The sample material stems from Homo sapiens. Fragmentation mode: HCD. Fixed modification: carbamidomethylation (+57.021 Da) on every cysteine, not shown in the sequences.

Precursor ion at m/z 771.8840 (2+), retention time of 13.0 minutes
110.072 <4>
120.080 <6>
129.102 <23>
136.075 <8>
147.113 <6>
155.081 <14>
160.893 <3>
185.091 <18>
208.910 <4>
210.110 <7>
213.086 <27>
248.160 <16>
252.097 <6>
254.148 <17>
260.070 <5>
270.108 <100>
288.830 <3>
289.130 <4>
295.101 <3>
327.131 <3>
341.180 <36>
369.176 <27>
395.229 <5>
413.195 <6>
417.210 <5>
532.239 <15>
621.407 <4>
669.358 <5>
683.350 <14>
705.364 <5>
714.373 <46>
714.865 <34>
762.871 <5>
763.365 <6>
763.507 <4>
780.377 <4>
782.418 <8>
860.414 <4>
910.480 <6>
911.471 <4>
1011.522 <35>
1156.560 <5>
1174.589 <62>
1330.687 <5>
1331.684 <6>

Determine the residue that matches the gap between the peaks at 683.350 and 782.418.
A difference of 99.068 is observed; it matches valine (V), residue mass 99.068.

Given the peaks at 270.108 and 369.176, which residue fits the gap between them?
For a gap of 99.068, the match is valine (V), with residue mass 99.068.

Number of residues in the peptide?
13 residues long.

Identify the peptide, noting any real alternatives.
* DPGVYTQVCKFTK	0.99

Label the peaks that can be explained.
b3 = 270.108 | y9 = 1174.589 | y12^2 = 714.373 | a4 = 341.180 | y8 = 1011.522 | b4 = 369.176 | b2 = 213.086 | y1-H2O = 129.102 | a2 = 185.091 | PGV internal = 254.148 | y2 = 248.160 | b5 = 532.239 | y5 = 683.350 | PG internal = 155.081 | Y immonium = 136.075 | y6 = 782.418 | b3-H2O = 252.097 | F immonium = 120.080 | y7 = 910.480 | y1 = 147.113 | y11+i = 1331.684 | prec-NH3^2 = 763.365 | y9-H2O = 1156.560 | y11 = 1330.687 | y12-H2O^2 = 705.364 | PGVY internal = 417.210 | prec-H2O^2 = 762.871 | y3 = 395.229 | CK internal = 289.130 | b8 = 860.414

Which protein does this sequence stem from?
Kallikrein-7 (KLK7, P49862), residues 231 to 243.

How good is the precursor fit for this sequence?
The computed m/z is 771.8847; the error is therefore -0.9 ppm.